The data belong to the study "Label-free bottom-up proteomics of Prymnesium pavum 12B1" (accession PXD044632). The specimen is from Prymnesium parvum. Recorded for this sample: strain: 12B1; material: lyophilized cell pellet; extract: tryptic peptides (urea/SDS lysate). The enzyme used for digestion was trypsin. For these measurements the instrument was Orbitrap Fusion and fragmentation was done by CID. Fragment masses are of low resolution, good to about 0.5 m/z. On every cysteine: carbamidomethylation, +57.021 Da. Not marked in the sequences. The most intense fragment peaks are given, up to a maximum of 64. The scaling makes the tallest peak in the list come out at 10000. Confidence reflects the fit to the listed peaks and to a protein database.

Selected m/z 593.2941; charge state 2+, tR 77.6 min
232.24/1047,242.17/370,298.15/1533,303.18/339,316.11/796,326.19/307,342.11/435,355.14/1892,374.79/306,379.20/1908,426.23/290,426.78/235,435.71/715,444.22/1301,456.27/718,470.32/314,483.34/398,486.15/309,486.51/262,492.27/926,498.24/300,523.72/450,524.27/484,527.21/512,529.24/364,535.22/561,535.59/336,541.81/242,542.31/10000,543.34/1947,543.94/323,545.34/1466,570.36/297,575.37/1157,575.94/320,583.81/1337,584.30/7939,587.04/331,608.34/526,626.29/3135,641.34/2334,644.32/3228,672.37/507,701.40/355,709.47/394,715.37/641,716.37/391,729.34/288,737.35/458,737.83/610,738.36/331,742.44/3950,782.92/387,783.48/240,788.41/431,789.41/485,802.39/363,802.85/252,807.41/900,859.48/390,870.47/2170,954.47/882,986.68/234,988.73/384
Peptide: DSLQTVYFGR
Match probability: 0.99
Modifications: none; Molecular formula: C53H80N14O17; Matched intensity: 71%; Backbone bonds with an ion: 7 of 9; Taxon: Prymnesium parvum
Marked peaks:
| m/z | ion |
|---|---|
| 232.24 | y(2) |
| 298.15 | b(3)-H2O |
| 316.11 | b(3) |
| 379.20 | y(3) |
| 426.23 | b(4)-H2O |
| 435.71 | y(7)++ |
| 444.22 | b(4) |
| 492.27 | y(8)++ |
| 524.27 | y(4)-H2O |
| 542.31 | y(4) |
| 543.34 | y(4) M+1 |
| 545.34 | b(5) |
| 584.30 | precursor-H2O++ |
| 626.29 | b(6)-H2O |
| 641.34 | y(5) |
| 644.32 | b(6) |
| 742.44 | y(6) |
| 789.41 | b(7)-H2O |
| 807.41 | b(7) |
| 870.47 | y(7) |
| 954.47 | b(8) |